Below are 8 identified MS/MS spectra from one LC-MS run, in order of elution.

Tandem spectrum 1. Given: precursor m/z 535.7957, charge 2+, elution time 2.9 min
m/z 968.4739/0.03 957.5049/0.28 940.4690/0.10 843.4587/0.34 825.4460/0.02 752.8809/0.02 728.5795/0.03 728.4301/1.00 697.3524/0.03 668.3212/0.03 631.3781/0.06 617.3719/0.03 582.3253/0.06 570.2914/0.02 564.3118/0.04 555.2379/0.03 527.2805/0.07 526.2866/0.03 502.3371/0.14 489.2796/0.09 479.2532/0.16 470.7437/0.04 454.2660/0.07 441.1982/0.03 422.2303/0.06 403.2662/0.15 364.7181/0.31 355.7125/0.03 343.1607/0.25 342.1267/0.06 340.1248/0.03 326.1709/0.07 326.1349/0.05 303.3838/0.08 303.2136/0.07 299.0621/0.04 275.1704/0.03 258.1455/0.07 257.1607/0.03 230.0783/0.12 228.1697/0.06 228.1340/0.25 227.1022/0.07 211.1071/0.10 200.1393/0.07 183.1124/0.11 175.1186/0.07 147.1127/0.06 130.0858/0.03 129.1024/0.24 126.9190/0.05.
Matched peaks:
* 129.1024 = y1-H2O
* 130.0858 = y1-NH3
* 147.1127 = y1
* 200.1393 = a2
* 211.1071 = b2-NH3
* 227.1022 = internal PE
* 228.1340 = b2
* 228.1697 = internal VK
* 230.0783 = internal ND
* 257.1607 = y2-H2O
* 258.1455 = y2-NH3
* 275.1704 = y2
* 326.1349 = b3-NH3
* 326.1709 = internal PEV
* 342.1267 = internal DPE
* 343.1607 = b3
* 355.7125 = y6-H2O++
* 364.7181 = y6++
* 403.2662 = y3
* 422.2303 = y7++
* 441.1982 = internal DPEV
* 454.2660 = internal PEVK
* 470.7437 = y8-NH3++
* 479.2532 = y8++
* 502.3371 = y4
* 527.2805 = p-NH3++
* 582.3253 = internal PEVKQ
* 631.3781 = y5
* 668.3212 = b6
* 728.4301 = y6
* 825.4460 = y7-H2O
* 843.4587 = y7
* 940.4690 = y8-NH3
* 957.5049 = y8
Proposed sequence: INDPEVKQK (very high, 99%)
Molecular formula: C46H79N13O16
Error: +0.1 ppm
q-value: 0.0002
Order taken from the database: none

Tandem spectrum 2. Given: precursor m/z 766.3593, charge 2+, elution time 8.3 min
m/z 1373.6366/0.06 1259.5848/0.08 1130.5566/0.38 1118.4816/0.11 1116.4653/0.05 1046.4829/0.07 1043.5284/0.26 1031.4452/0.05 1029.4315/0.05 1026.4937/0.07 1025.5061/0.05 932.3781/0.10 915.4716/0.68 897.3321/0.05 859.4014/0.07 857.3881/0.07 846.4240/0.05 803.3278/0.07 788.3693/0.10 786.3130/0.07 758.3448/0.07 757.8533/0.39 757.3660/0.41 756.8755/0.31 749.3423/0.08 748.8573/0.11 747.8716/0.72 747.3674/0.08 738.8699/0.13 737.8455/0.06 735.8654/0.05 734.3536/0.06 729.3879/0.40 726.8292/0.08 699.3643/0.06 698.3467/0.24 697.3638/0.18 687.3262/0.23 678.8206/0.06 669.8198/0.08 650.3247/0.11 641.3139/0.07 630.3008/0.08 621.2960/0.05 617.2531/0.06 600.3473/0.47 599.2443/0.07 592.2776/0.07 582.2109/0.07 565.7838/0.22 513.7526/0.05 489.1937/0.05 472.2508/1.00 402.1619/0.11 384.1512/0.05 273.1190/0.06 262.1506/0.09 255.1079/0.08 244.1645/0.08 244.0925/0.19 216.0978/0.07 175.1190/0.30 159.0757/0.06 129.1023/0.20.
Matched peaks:
* 159.0757 = b2
* 175.1190 = y1
* 216.0978 = internal TN
* 244.0925 = internal NE
* 255.1079 = b3-H2O
* 273.1190 = b3
* 384.1512 = b4-H2O
* 402.1619 = b4
* 472.2508 = y4
* 489.1937 = b5
* 513.7526 = y8-NH3++
* 565.7838 = y9++
* 599.2443 = b6-H2O
* 600.3473 = y5
* 617.2531 = b6
* 621.2960 = y10-H2O++
* 630.3008 = y10++
* 678.8206 = y11-NH3++
* 687.3262 = y11++
* 729.3879 = y6
* 737.8455 = y12++
* 757.3660 = p-H2O++
* 757.8533 = p-NH3++
* 786.3130 = b7-NH3
* 803.3278 = b7
* 915.4716 = y7
* 932.3781 = b8
* 1025.5061 = y8-H2O
* 1026.4937 = y8-NH3
* 1043.5284 = y8
* 1130.5566 = y9
* 1259.5848 = y10
* 1373.6366 = y11
Proposed sequence: GTNESQWEKPAER (very high, 99%)
Molecular formula: C64H98N20O24
Error: -1.5 ppm
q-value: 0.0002
Order taken from the database: P10-E12

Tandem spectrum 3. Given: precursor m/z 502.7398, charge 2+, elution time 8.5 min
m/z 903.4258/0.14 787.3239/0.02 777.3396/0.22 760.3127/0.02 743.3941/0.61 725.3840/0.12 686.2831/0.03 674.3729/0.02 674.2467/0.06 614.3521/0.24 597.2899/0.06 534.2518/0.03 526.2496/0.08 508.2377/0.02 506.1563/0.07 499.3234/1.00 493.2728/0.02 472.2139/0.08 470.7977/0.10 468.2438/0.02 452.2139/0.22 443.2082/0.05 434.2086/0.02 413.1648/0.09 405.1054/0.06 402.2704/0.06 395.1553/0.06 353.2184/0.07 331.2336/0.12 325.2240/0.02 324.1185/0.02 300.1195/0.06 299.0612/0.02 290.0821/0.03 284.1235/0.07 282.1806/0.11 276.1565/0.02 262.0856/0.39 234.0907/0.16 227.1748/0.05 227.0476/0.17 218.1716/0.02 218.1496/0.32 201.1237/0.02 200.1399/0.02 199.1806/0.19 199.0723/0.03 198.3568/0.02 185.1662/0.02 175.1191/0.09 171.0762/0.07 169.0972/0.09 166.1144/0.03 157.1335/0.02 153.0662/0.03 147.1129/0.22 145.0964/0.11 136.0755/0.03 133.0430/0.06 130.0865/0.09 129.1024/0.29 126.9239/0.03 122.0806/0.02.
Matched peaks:
* 129.1024 = y1-H2O
* 130.0865 = y1-NH3
* 133.0430 = immonium C(cam)
* 147.1129 = y1
* 169.0972 = internal PA
* 200.1399 = y2-H2O
* 201.1237 = y2-NH3
* 218.1496 = y2
* 234.0907 = a2
* 262.0856 = b2
* 282.1806 = internal PAI
* 284.1235 = internal DPA
* 290.0821 = internal C[+57.0215]E
* 331.2336 = y3
* 353.2184 = internal PAIA
* 402.2704 = y4
* 405.1054 = internal C[+57.0215]ED
* 413.1648 = internal EDPA
* 443.2082 = y8-H2O++
* 452.2139 = y8++
* 499.3234 = y5
* 506.1563 = b4
* 614.3521 = y6
* 674.2467 = b6
* 725.3840 = y7-H2O
* 743.3941 = y7
* 787.3239 = b7
* 903.4258 = y8
Proposed sequence: TC[+57.0215]EDPAIAK (very high, 99%)
Molecular formula: C41H69N11O16S
Error: +0.6 ppm
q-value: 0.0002
Order taken from the database: none

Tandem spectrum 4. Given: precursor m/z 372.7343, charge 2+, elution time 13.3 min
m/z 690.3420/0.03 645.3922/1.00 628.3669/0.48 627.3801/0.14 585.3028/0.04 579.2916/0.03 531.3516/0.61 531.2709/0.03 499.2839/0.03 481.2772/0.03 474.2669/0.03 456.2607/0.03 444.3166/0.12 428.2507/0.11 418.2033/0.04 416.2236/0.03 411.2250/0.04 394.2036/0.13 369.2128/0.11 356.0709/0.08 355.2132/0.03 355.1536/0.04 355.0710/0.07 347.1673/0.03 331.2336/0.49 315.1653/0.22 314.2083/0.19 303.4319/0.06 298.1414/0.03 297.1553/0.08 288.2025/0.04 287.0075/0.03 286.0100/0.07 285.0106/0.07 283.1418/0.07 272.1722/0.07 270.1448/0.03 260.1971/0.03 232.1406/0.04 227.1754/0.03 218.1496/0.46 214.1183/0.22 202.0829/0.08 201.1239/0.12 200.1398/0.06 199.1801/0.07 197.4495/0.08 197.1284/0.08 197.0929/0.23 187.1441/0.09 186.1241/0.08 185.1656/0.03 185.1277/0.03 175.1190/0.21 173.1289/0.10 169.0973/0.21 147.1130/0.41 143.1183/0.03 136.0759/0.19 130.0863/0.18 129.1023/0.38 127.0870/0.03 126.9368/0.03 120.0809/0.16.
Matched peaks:
* 129.1023 = y1-H2O
* 130.0863 = y1-NH3
* 147.1130 = y1
* 185.1277 = internal LA
* 186.1241 = a2
* 197.0929 = b2-NH3
* 199.1801 = internal IL-CO
* 200.1398 = y2-H2O
* 201.1239 = y2-NH3
* 202.0829 = internal NS
* 214.1183 = b2
* 218.1496 = y2
* 227.1754 = internal IL
* 283.1418 = b3-H2O
* 297.1553 = internal NSI-H2O
* 314.2083 = y3-NH3
* 315.1653 = internal NSI
* 331.2336 = y3
* 428.2507 = internal NSIL
* 444.3166 = y4
* 531.3516 = y5
* 627.3801 = y6-H2O
* 628.3669 = y6-NH3
* 645.3922 = y6
Proposed sequence: VNSILAK (very high, 99%)
Molecular formula: C33H61N9O10
Error: -0.1 ppm
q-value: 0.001
Order taken from the database: none

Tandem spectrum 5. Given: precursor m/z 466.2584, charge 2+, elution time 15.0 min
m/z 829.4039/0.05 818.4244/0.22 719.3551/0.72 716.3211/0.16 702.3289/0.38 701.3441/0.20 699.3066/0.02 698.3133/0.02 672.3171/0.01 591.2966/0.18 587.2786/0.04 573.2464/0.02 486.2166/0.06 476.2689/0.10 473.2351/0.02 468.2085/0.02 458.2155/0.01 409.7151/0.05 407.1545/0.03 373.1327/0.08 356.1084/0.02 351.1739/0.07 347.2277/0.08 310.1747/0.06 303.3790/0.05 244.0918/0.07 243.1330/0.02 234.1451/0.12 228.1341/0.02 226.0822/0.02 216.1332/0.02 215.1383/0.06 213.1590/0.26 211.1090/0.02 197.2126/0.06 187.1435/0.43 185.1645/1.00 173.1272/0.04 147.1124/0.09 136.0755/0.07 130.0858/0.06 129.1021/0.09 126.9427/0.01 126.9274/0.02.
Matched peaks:
* 129.1021 = y1-H2O
* 130.0858 = y1-NH3
* 147.1124 = y1
* 185.1645 = a2
* 213.1590 = b2
* 215.1383 = internal EL-CO
* 216.1332 = y2-H2O
* 228.1341 = internal VQ
* 234.1451 = y2
* 243.1330 = internal EL
* 244.0918 = internal QD
* 347.2277 = y3
* 351.1739 = y6-H2O++
* 373.1327 = internal QDE
* 409.7151 = y7++
* 476.2689 = y4
* 486.2166 = internal QDEL
* 591.2966 = y5
* 701.3441 = y6-H2O
* 702.3289 = y6-NH3
* 719.3551 = y6
* 818.4244 = y7
Proposed sequence: LVQDELSK (very high, 99%)
Molecular formula: C40H70N10O15
Error: +0.0 ppm
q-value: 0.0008
Order taken from the database: none

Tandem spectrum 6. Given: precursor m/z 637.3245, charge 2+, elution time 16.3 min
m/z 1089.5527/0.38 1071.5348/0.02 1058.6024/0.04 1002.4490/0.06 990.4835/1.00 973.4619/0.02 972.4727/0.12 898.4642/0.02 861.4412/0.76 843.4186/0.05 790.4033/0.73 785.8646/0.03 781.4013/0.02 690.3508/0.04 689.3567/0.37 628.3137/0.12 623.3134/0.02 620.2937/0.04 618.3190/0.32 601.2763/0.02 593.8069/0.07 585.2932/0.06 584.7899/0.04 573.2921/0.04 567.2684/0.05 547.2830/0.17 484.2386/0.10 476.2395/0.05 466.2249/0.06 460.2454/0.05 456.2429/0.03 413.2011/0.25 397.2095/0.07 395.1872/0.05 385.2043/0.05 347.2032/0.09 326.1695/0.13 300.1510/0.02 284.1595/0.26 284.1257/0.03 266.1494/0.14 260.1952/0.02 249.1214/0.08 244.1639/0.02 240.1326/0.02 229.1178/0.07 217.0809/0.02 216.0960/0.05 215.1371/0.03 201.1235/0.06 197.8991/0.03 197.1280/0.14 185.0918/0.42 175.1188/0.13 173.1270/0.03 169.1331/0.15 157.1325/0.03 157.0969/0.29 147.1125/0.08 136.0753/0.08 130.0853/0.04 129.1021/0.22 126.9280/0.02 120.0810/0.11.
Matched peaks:
* 157.0969 = a2
* 169.1331 = internal PV-CO
* 175.1188 = y1
* 185.0918 = b2
* 197.1280 = internal PV
* 201.1235 = internal VE-CO
* 229.1178 = internal VE
* 266.1494 = b3-H2O
* 284.1595 = b3
* 326.1695 = internal PVE
* 347.2032 = y3
* 385.2043 = a4
* 397.2095 = internal PVEA
* 413.2011 = b4
* 456.2429 = a5
* 466.2249 = b5-H2O
* 484.2386 = b5
* 547.2830 = y5
* 593.8069 = y12++
* 618.3190 = y6
* 628.3137 = p-H2O++
* 689.3567 = y7
* 790.4033 = y8
* 861.4412 = y9
* 972.4727 = y10-H2O
* 973.4619 = y10-NH3
* 990.4835 = y10
* 1071.5348 = y11-H2O
* 1089.5527 = y11
Proposed sequence: SPVEATAAAEATR (very high, 99%)
Molecular formula: C52H88N16O21
Error: +2.7 ppm
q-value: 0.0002
Order taken from the database: A9-E10, A11-T12

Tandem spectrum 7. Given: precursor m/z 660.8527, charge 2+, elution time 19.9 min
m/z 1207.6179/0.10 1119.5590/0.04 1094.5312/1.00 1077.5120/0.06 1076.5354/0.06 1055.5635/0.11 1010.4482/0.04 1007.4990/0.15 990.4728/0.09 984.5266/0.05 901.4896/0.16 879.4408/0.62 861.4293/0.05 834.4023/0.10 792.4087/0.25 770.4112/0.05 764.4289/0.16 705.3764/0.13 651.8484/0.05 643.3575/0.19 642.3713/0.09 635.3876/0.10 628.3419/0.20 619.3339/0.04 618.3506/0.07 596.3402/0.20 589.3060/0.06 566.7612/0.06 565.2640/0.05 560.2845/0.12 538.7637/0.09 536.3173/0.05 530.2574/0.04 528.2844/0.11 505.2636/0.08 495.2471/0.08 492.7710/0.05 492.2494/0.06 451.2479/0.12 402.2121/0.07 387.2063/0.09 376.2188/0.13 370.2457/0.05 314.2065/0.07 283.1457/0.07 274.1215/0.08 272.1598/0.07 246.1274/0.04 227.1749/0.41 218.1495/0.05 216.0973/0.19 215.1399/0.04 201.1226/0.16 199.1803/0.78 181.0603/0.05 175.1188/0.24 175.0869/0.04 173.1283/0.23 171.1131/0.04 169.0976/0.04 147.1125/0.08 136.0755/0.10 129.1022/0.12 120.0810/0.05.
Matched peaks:
* 129.1022 = y1-H2O
* 147.1125 = y1
* 199.1803 = a2
* 201.1226 = y2-NH3
* 216.0973 = internal SQ
* 218.1495 = y2
* 227.1749 = b2
* 272.1598 = y3-NH3
* 314.2065 = b3
* 376.2188 = y4
* 495.2471 = y10-H2O++
* 505.2636 = y5
* 538.7637 = y11-H2O++
* 618.3506 = y6
* 651.8484 = p-H2O++
* 705.3764 = y7
* 792.4087 = y8
* 861.4293 = y9-H2O
* 879.4408 = y9
* 990.4728 = y10-NH3
* 1007.4990 = y10
* 1077.5120 = y11-NH3
* 1094.5312 = y11
* 1207.6179 = y12
Proposed sequence: ILSQSSSLESAAK (very high, 99%)
Molecular formula: C55H97N15O22
Error: -1.8 ppm
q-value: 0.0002
Order taken from the database: S10-A11

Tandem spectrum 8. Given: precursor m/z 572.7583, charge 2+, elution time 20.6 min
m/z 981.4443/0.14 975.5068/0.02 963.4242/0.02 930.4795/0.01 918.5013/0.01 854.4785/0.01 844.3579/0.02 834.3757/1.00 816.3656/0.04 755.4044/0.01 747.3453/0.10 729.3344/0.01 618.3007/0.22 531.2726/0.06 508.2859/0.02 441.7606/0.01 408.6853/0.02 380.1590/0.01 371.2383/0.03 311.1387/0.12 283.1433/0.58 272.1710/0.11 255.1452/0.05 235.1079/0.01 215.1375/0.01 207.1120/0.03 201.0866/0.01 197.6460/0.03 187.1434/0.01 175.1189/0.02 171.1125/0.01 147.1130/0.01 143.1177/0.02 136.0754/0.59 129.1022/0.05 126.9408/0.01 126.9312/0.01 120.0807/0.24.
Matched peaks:
* 120.0807 = immonium F
* 136.0754 = immonium Y
* 175.1189 = y1
* 207.1120 = internal FS-CO
* 235.1079 = internal FS
* 255.1452 = y2-NH3
* 272.1710 = y2
* 283.1433 = a2
* 311.1387 = b2
* 371.2383 = y3
* 380.1590 = b3-H2O
* 408.6853 = y7-H2O++
* 531.2726 = y4
* 618.3007 = y5
* 729.3344 = y6-H2O
* 747.3453 = y6
* 816.3656 = y7-H2O
* 834.3757 = y7
* 981.4443 = y8
Proposed sequence: YFSESC[+57.0215]VPR (very high, 99%)
Molecular formula: C50H73N13O16S
Error: +0.1 ppm
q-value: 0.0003
Order taken from the database: none

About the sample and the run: Digest: trypsin. Dissociation method: HCD.